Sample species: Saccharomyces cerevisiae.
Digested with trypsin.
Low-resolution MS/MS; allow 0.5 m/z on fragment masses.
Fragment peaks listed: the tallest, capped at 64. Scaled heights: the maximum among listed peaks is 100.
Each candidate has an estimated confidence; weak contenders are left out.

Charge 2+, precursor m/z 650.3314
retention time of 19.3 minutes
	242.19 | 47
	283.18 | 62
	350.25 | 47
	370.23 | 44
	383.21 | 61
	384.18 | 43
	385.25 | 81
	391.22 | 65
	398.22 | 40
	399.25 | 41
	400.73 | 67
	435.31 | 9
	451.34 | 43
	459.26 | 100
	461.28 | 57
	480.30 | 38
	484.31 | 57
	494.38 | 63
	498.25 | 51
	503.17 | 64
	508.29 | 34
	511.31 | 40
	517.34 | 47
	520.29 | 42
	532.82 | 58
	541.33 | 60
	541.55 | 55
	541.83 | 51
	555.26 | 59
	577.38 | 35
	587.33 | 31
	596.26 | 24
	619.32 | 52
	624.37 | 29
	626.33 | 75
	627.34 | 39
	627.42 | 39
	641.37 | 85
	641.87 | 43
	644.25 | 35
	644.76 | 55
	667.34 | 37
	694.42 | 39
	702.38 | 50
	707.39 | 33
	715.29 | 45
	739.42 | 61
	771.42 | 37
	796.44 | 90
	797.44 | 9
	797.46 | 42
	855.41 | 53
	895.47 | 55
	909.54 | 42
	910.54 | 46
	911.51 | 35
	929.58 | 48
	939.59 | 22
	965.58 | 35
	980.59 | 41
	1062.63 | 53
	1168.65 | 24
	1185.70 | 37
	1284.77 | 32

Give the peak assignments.
391.22 [y4] | 398.22 [b3] | 511.31 [b4] | 626.33 [b5] | 739.42 [b6] | 796.44 [b7] | 909.54 [b8] | 980.59 [b9] | 370.23 [a3] | 641.37 [p-H2O^2+] | 627.34 [b5 isotope] | 797.44 [b7 isotope]

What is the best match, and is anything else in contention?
{"M[+15.9949]HLIDLGIATEA": "very high, 98%"}

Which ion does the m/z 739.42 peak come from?
That's b6 at m/z 739.42, in other words the first 6 residues (MHLIDL), charge 1+.

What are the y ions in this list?
y4.

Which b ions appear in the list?
b3, b4, b5, b6, b7, b8 and b9.